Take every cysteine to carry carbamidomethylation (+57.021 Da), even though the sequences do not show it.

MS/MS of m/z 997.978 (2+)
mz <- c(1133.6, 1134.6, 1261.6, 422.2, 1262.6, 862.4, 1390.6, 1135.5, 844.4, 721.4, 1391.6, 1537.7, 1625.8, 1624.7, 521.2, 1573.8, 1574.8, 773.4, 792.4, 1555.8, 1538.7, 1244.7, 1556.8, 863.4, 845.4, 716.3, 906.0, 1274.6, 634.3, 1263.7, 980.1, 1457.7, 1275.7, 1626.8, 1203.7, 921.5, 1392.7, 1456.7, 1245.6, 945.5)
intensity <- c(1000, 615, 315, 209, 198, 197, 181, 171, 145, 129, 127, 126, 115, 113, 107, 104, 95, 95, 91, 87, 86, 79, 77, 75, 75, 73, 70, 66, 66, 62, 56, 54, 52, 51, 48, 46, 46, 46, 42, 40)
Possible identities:
- LASVSFEQPDEASLVSCR (0.99)
Formula: C84H135N23O31S
Calculated monoisotopic mass: 1993.9415 Da
Matched intensity: 88%
Bonds covered: 12 of 17
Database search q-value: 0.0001
Species: Chlamydomonas reinhardtii
Precursor neutral mass: 1993.941 Da
Order not fixed by the main ion series: L1-A2, S3-V4, P9-D10, S16-R18
Annotation:
422.2,y_3
521.2,y_4
634.3,y_5
716.3,b_7-H2O
721.4,y_6
792.4,y_7
844.4,b_8-H2O
862.4,b_8
863.4,b_8 M+1
906.0,y_16(2+)
921.5,y_8
1133.6,y_10
1134.6,y_10 M+1
1203.7,b_11
1244.7,y_11-NH3
1245.6,y_11-NH3 M+1
1261.6,y_11
1262.6,y_11 M+1
1274.6,b_12
1275.7,b_12 M+1
1390.6,y_12
1391.6,y_12 M+1
1456.7,b_14-H2O
1457.7,b_14-NH3
1537.7,y_13
1538.7,y_13 M+1
1555.8,b_15-H2O
1573.8,b_15
1574.8,b_15 M+1
1624.7,y_14
1625.8,y_14 M+1

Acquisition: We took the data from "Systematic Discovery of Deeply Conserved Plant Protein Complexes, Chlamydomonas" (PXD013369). Taxonomy: Chlamydomonas reinhardtii. The sample: run type: fraction series; material: whole cells; fraction: 50. enzyme=trypsin. The peptide ions were fragmented by CID. Fragments were measured at unit resolution, so match them within 0.5 m/z.